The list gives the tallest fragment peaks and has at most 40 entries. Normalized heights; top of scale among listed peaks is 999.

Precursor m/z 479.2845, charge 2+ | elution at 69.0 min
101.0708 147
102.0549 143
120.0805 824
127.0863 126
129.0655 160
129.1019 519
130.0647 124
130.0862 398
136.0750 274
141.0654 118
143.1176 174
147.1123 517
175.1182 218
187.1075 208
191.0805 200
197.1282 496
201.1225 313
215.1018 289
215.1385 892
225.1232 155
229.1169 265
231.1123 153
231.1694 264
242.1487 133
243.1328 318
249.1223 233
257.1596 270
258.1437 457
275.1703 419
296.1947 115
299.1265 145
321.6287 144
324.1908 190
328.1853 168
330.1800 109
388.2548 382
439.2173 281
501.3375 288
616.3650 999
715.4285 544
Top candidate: ELVDLIQK - almost certain, 99%
Formula: C43H76N10O14
Calculated mass: 956.5542 Da
Stretches of unproven order: E1-L2
Peak annotations: 101.0708 [Imm-Q] | 102.0549 [a1] | 129.1019 [y1-H2O] | 130.0862 [y1-NH3] | 147.1123 [y1] | 187.1075 [int. VD-CO] | 201.1225 [int. DL-CO] | 215.1018 [int. VD] | 215.1385 [a2] | 225.1232 [b2-H2O] | 229.1169 [int. DL] | 242.1487 [int. IQ] | 243.1328 [b2] | 257.1596 [y2-H2O] | 258.1437 [y2-NH3] | 275.1703 [y2] | 324.1908 [b3-H2O] | 328.1853 [int. LVD] | 388.2548 [y3] | 439.2173 [b4-H2O] | 501.3375 [y4] | 616.3650 [y5] | 715.4285 [y6]

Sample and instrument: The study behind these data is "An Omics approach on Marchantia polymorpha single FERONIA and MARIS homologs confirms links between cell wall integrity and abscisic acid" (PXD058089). The specimen is from Marchantia polymorpha. Recorded for this sample: run type: fraction series; material: thallus with rhizoids; pooled conditions: Tak-1, Tak-2, Mpfer-1, Mpmri-1; extract: strong cation exchange fractionation; fraction: SCX fraction 6. Cleaved with trypsin. Setup: Q Exactive Plus, HCD.